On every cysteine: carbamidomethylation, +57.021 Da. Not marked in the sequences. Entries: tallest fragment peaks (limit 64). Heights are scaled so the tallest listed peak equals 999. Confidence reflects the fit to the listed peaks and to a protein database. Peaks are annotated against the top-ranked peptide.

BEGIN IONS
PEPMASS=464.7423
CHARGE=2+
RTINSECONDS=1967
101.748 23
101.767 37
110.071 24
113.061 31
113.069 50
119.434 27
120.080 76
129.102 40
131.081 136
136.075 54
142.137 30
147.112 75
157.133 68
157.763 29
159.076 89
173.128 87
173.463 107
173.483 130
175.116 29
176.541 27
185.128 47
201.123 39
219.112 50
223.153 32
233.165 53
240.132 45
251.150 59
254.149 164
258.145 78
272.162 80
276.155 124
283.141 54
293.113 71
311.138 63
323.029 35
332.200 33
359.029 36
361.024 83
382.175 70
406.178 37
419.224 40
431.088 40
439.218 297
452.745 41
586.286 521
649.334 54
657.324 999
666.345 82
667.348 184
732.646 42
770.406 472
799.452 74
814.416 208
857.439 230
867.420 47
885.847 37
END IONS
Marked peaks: 147.112 y1 +K, 276.155 y2 +E, 439.218 y3 +Y, 586.286 y4 +F, 657.324 y5 +A, 770.406 y6 +L, 857.439 y7 +S, 159.076 b2 +AS, 272.162 b3 +L, 129.102 y1-H2O, 258.145 y2-H2O, 254.149 b3-H2O, 131.081 a2, 157.133 int. LA-CO, 173.128 int. SL-CO, 185.128 int. LA, 201.123 int. SL, 219.112 int. AF, 293.113 int. YE, 311.138 int. FY, 382.175 int. AFY, 120.080 Imm-F, 136.075 Imm-Y
Peptide call: ASLAFYEK (0.99)
Precursor error: -0.1 ppm; Bonds covered: 7 of 7; Protein match: Lactoylglutathione lyase (glo1, B6K7L2); Species: Schizosaccharomyces japonicus; Residues the ladder does not order: none

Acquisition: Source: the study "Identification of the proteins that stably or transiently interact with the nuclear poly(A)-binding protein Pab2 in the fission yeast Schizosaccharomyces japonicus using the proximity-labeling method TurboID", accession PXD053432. The sample comes from Schizosaccharomyces japonicus. The study asks which proteins stably or transiently associate with the nuclear poly(A)-binding protein Pab2 in fission yeast Schizosaccharomyces japonicus, as part of work on Pab2's role in centromeric heterochromatin. Biotinylated proteins from a strain expressing Pab2-TurboID were compared with those from the untagged parental strain. The digestion used trypsin. MS2 spectra: HCD, acquired on Orbitrap Fusion.